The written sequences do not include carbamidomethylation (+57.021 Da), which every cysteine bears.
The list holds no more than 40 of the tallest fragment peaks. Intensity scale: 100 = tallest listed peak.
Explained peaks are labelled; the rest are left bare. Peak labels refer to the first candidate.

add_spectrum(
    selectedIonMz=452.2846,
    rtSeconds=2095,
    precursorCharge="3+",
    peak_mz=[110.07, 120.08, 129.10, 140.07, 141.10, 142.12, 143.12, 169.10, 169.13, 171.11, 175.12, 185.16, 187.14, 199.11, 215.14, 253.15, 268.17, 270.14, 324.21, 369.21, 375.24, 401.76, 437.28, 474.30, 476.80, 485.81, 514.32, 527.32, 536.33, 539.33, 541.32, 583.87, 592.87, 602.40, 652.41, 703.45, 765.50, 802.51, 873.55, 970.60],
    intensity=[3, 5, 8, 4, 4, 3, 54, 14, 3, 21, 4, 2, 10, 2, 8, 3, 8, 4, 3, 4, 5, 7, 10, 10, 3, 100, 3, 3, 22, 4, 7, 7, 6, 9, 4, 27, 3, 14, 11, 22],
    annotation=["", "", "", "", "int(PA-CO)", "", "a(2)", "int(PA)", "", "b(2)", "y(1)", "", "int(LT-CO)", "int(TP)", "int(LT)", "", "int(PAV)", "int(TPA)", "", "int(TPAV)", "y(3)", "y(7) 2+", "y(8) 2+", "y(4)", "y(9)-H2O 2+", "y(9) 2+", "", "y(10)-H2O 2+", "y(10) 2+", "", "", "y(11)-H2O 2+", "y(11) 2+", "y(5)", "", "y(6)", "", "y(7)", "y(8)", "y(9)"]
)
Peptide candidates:
1) AVLTPAVTKVISR [almost certain, 99%]
Order not shown by the fragments: A1-V2, I11-S12

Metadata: Recorded for this sample: run type: standard. Fragmentation mode: HCD. These are synthetic peptides, not a digest.